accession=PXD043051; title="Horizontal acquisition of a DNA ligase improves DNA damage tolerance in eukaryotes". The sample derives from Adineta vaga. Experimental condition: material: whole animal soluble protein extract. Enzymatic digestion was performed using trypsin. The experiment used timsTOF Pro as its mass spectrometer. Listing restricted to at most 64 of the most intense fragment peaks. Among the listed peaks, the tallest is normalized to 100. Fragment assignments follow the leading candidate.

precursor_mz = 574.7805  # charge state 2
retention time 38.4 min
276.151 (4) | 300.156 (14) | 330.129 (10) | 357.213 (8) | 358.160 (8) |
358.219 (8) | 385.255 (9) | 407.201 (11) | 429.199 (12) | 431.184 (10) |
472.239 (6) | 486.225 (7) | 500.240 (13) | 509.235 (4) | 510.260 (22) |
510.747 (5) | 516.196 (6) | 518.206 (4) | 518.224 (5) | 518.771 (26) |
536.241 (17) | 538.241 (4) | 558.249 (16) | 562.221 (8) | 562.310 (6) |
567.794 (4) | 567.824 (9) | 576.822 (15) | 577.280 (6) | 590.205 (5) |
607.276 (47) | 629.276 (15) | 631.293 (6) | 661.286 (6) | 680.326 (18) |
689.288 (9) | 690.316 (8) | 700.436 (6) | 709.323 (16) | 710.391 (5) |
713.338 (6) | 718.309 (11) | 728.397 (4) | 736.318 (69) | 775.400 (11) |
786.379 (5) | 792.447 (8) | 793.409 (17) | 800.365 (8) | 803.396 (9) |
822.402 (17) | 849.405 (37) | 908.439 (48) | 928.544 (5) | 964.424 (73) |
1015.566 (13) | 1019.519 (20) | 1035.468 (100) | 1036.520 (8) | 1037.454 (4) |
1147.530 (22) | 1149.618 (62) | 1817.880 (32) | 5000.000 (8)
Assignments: y2 at 276.15, b3 at 300.16, int EAE at 330.13, int DIE at 358.16, y3 at 407.20, int ADIE at 429.20, y9-H2O²⁺ at 509.24, y4-H2O at 518.22, y4 at 536.24, y5 at 607.28, y6-H2O at 718.31, y6 at 736.32, y7 at 849.41, y8 at 964.42, y9 at 1035.47
Assignment: IADIEAEMEK (secure, 99%)
PTMs: none
Calculated mass: 1147.5431 Da
Bonds covered: 8 of 9
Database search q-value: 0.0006
Observed mass: 1147.546 Da